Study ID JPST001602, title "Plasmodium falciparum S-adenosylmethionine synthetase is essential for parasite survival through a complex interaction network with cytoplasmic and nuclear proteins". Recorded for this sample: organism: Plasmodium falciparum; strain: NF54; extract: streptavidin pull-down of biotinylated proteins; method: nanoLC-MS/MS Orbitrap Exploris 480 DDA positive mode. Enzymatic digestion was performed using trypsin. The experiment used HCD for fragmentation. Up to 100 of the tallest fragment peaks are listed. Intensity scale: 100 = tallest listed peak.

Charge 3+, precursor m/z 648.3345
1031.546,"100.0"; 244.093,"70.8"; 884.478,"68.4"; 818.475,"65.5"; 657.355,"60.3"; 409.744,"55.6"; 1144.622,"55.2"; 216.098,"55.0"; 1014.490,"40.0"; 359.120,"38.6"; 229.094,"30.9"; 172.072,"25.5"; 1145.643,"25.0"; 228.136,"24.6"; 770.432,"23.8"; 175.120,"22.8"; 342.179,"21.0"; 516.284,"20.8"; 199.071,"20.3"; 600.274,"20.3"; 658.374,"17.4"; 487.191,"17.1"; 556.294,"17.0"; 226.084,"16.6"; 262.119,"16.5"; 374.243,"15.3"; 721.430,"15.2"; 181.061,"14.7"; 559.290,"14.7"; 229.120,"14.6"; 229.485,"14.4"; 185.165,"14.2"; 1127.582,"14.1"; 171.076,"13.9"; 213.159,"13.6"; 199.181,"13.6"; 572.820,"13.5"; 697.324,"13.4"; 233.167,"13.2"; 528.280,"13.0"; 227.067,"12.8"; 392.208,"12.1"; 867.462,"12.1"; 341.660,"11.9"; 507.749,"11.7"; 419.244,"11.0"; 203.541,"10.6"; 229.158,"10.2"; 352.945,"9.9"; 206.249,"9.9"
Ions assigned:
175.120	y1 +R
419.244	y3 +LM
657.355	y5 +TH
770.432	y6 +I
884.478	y7 +N
1031.546	y8 +F
1144.622	y9 +L
572.820	y9++
244.093	b2 +NE
359.120	b3 +D
226.084	b2-H2O
227.067	b2-NH3
216.098	a2
172.072	internal-NG
228.136	internal-NI
229.094	internal-NGG
262.119	internal-FN
342.179	internal-NGGL
374.243	internal-LLF
Top candidate: NEDVNGGLLFNITHLMR
Confidence: 99%
Mods: none
Chemical formula: C84H135N25O26S
Cleavages seen: 9 of 16
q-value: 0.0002